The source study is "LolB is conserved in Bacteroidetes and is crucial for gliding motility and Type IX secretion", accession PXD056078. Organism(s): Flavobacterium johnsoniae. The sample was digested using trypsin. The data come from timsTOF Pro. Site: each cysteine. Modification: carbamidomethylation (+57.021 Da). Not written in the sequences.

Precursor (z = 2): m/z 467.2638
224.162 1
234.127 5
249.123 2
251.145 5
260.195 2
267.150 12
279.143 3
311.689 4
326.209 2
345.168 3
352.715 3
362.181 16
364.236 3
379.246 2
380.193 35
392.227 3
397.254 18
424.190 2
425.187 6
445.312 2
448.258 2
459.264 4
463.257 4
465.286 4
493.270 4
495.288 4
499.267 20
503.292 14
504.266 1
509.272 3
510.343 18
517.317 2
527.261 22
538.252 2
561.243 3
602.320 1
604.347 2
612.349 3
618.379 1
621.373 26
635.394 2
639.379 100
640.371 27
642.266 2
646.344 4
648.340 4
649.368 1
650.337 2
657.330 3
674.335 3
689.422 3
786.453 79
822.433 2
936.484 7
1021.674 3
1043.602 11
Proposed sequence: FFELHIK
Assignment confidence: very high
Next best: none found
Modifications: none
Molecular formula: C47H68N10O10
Share of listed intensity explained: 64%
Cleavages seen: 5 of 6
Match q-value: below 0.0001
Peak identities: 260.195: y2, 397.254: y3, 510.343: y4, 639.379: y5, 786.453: y6, 424.190: b3, 674.335: b5, 379.246: y3-H2O, 621.373: y5-H2O, 267.150: a2, 362.181: int ELH-H2O, 364.236: int LHI, 380.193: int ELH, 527.261: int FELH